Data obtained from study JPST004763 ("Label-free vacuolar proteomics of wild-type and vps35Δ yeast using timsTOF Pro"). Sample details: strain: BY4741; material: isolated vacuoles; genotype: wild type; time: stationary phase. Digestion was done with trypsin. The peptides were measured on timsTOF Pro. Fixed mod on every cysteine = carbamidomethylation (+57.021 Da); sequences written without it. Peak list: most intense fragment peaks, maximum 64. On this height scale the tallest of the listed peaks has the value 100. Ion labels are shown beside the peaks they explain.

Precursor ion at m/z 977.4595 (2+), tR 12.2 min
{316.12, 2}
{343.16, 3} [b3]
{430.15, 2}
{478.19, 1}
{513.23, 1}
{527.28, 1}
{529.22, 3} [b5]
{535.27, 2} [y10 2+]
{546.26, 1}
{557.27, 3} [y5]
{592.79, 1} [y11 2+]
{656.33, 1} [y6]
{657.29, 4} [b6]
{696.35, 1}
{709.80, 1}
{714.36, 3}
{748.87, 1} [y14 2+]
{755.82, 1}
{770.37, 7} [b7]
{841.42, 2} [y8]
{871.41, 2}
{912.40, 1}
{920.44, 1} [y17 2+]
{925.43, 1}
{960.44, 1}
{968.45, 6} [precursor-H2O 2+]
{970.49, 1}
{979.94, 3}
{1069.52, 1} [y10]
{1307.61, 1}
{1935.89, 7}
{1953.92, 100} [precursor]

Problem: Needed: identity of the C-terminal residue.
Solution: Lysine, written K.

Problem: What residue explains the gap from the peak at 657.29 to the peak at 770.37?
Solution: It works out to 113.08, which fits leucine or isoleucine (L/I) (residue mass 113.08).

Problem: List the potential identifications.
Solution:
1. NVEDAQLDVEQGVGHTDK 0.99

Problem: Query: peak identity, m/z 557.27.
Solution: At m/z 557.27: y5, corresponding to the last 5 residues (GHTDK), charge 1+.